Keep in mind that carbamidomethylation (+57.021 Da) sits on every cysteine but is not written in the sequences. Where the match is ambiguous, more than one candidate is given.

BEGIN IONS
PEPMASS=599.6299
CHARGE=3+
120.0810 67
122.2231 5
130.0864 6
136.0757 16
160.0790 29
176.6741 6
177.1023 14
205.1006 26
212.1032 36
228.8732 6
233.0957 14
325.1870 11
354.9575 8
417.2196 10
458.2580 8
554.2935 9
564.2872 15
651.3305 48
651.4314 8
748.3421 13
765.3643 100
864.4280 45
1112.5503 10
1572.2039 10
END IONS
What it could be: {"MTPNLQTFVNSFQNR": "firm"}
Monoisotopic mass: 1795.8676 Da; Precursor error: +0.2 ppm; Matched intensity: 78%; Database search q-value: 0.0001; Residues the ladder does not order: M1-T2, P3-Q6, T7-F8, Q13-R15
Peaks accounted for:
ion	m/z
imm F	120.0810
a2	205.1006
PN internal	212.1032
b2	233.0957
PNL internal	325.1870
y3	417.2196
PNLQT internal	554.2935
y4	564.2872
y5	651.3305
y6-NH3	748.3421
y6	765.3643
y7	864.4280
y9	1112.5503

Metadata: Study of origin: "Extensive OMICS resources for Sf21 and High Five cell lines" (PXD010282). Species in the dataset: Spodoptera frugiperda and Trichoplusia ni. Experimental condition: strain: High Five; material: cells; extract: tryptic peptides, high pH reversed-phase prefractionated; method: MaxQuant Andromeda peak list, HCD FTMS. Enzymatic digestion was performed using trypsin. Multiply charged fragments may be listed at their singly charged m/z, since the data were charge-deconvoluted.